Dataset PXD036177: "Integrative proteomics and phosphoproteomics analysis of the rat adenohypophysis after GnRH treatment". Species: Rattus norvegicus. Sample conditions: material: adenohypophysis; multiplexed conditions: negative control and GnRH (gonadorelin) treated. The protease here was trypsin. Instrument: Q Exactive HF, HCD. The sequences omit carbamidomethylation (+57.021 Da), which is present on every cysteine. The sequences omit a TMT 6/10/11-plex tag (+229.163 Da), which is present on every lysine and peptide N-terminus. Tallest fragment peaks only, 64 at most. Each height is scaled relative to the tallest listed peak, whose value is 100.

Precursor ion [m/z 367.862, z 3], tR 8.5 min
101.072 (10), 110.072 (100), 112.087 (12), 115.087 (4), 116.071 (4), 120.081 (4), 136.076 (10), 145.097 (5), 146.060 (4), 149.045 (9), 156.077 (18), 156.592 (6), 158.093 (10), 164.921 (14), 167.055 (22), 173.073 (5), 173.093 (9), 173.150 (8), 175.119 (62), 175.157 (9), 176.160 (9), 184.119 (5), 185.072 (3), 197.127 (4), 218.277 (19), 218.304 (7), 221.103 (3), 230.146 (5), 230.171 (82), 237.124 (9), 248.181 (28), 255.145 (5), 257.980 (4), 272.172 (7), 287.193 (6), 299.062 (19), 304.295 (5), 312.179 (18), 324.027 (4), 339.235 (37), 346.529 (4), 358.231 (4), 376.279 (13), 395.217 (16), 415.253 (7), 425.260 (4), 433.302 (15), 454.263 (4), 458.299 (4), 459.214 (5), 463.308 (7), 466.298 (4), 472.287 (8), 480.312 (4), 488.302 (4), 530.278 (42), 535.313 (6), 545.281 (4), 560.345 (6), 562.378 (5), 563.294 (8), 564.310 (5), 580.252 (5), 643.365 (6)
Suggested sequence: AGGDLM(+15.99)HR (99%)
Modified residues: oxidation on M6
Monoisotopic mass: 1100.5600 Da
Share of listed intensity explained: 47%
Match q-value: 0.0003
From protein: Diacylglycerol kinase zeta (Dgkz, O08560)
Position in protein: 813-820
Organism: Rattus norvegicus
Neutral mass: 1100.564 Da
Order not shown by the fragments: A1-G2
Fragment matches: 175.119 -> y1 +R, 312.179 -> y2 +H, 156.592 -> y2²⁺, 459.214 -> y3 +M(+15.99), 358.231 -> b2 +AG, 415.253 -> b3 +G, 530.278 -> b4 +D, 643.365 -> b5 +L, 158.093 -> y1-NH3, 395.217 -> y3-CH4SO, 346.529 -> parent-CH4SO³⁺, 110.072 -> H immonium, 112.087 -> R-NH3 immonium, 230.171 -> whole tag